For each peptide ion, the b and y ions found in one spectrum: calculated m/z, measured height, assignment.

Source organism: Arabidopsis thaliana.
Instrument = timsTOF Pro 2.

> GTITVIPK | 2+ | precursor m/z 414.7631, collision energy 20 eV
244.166=100% (y2+)
357.250=32% (y3+)
373.208=49% (b4+)
456.318=86% (y4+)
557.366=54% (y5+)
670.450=38% (y6+)

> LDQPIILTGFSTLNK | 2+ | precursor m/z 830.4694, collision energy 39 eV
357.177=58% (b3+)
454.230=21% (b4+)
475.287=66% (y4+)
567.314=62% (b5+)
680.398=100% (b6+)
709.388=71% (y6+)
766.409=43% (y7+)
793.482=46% (b7+)
867.457=69% (y8+)
980.541=72% (y9+)
1093.625=40% (y10+)
1303.762=52% (y12+)

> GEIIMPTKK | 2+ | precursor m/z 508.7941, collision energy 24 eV
275.208=28% (y2+)
300.155=79% (b3+)
376.255=35% (y3+)
413.239=58% (b4+)
473.308=89% (y4+)
604.349=65% (y5+)
717.433=100% (y6+)
830.517=12% (y7+)

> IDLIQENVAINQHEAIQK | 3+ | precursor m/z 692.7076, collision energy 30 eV
342.202=97% (b3+)
455.286=62% (b4+)
576.312=100% (y10++)
747.389=97% (y13++)
811.418=73% (y14++)
867.960=85% (y15++)
924.502=91% (y16++)
925.499=37% (b8+)
967.496=60% (y8+)
982.016=66% (y17++)

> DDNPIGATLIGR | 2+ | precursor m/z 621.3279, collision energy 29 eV
231.061=70% (b2+)
232.140=89% (y2+)
345.104=55% (b3+)
442.157=72% (b4+)
458.309=39% (y4+)
555.241=57% (b5+)
559.356=45% (y5+)
612.262=51% (b6+)
630.393=36% (y6+)
683.299=80% (b7+)
687.415=72% (y7+)
800.499=100% (y8+)
897.552=37% (y9+)
1067.537=65% (b11+)

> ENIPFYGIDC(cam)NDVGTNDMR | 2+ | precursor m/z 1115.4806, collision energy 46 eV
244.093=100% (b2+)
306.159=63% (y2+)
357.177=48% (b3+)
601.298=40% (b5+)
693.298=82% (y6+)
792.367=16% (y7+)
821.383=40% (b7+)
907.394=48% (y8+)
934.467=24% (b8+)
1021.437=92% (y9+)
1049.494=32% (b9+)
1181.467=48% (y10+)
1209.525=48% (b10+)
1296.494=17% (y11+)
1323.567=26% (b11+)
1537.663=7% (b13+)
1629.663=29% (y14+)

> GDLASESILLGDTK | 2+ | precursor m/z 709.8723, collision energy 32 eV
248.160=62% (y2+)
286.140=54% (b3+)
357.177=72% (b4+)
444.209=52% (b5+)
646.377=100% (y6+)
773.368=45% (b8+)
846.493=55% (y8+)
975.536=88% (y9+)
1062.568=86% (y10+)
1133.605=31% (y11+)